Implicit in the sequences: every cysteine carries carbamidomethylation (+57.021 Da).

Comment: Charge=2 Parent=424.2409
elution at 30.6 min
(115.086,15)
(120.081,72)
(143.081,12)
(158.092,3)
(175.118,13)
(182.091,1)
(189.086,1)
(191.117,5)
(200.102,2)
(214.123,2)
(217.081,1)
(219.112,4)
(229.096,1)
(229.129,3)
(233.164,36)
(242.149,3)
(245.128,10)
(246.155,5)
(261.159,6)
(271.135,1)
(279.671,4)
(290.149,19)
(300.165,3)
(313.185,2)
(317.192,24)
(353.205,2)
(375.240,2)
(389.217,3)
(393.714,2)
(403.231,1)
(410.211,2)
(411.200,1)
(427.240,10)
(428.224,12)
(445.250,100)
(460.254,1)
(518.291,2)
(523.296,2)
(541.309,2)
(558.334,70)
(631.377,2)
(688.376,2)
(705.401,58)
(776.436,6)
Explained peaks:
y1 +R: 175.118
y2 +A: 246.155
y3 +A: 317.192
y4 +Q: 445.250
y5 +I: 558.334
y5^2+: 279.671
y6 +F: 705.401
y6^2+: 353.205
y7 +A: 776.436
b2 +AA: 143.081
b3 +F: 290.149
b4 +I: 403.231
y1-NH3: 158.092
y2-NH3: 229.129
y3-NH3: 300.165
y4-H2O: 427.240
y4-NH3: 428.224
y5-NH3: 541.309
y6-NH3: 688.376
a2: 115.086
a4: 375.240
internal-AF-CO: 191.117
internal-QA: 200.102
internal-AF: 219.112
internal-FI-CO: 233.164
internal-IQ: 242.149
internal-FI: 261.159
internal-IQA: 313.185
internal-FIQ: 389.217
internal-AFIQ: 460.254
imm. F: 120.081
Best hit: AAFIQAAR
Confidence: confident, 99%
Calculated monoisotopic mass: 846.4712 Da | Precursor mass error: -4.6 ppm | Matched intensity: 94% | From protein: Intron Large complex component GCFC2 (GCFC2, P16383) | Location: 137-144

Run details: Origin (species): Homo sapiens. Peptides were fragmented with HCD.